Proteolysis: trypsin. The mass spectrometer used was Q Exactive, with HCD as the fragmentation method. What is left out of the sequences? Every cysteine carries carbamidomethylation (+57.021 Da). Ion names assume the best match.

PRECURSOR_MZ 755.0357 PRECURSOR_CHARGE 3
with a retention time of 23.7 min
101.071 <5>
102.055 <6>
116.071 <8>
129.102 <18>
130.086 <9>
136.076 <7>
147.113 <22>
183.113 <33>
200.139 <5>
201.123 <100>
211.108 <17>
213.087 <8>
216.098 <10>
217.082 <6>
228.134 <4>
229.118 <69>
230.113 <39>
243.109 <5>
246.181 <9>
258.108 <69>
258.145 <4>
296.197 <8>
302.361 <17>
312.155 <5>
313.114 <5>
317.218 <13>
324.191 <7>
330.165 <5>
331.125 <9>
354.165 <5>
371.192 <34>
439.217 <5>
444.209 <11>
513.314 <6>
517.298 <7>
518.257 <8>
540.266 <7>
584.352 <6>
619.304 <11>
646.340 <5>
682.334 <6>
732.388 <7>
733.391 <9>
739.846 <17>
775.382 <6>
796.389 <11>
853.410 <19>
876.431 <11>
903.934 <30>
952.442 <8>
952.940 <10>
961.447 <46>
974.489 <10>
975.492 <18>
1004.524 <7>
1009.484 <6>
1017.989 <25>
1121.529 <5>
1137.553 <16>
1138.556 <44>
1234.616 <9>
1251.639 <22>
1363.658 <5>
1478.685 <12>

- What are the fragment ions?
  147.113 y1 +K; 246.181 y2 +V; 317.218 y3 +A; 517.298 y5 +AE; 646.340 y6 +Q(deam); 775.382 y7 +E; 876.431 y8 +T; 1004.524 y9 +K; 1234.616 y11 +TE; 1363.658 y12 +E; 682.334 y12²⁺; 1478.685 y13 +D; 739.846 y13²⁺; 796.389 y14²⁺ +I; 853.410 y15²⁺ +N; 903.934 y16²⁺ +T; 961.447 y17²⁺ +D; 1017.989 y18²⁺ +I; 229.118 b2 +EV; 129.102 y1-H2O; 130.086 y1-NH3; 952.442 y17-H2O²⁺; 952.940 y17-NH3²⁺; 1009.484 y18-NH3²⁺; 211.108 b2-H2O; 324.191 b3-H2O; 439.217 b4-H2O; 540.266 b5-H2O; 102.055 a1; 201.123 a2; 200.139 internal-NI-CO; 216.098 internal-TN; 217.082 internal-DT; 228.134 internal-NI; 258.145 internal-EK; 312.155 internal-IDT-H2O; 313.114 internal-DTN-H2O; 330.165 internal-IDT; 331.125 internal-DTN; 371.192 internal-AEAV; 444.209 internal-IDTN

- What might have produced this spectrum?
  EVIDTNIDETEKTEQ(deam)AEAVK
Certainty: very strong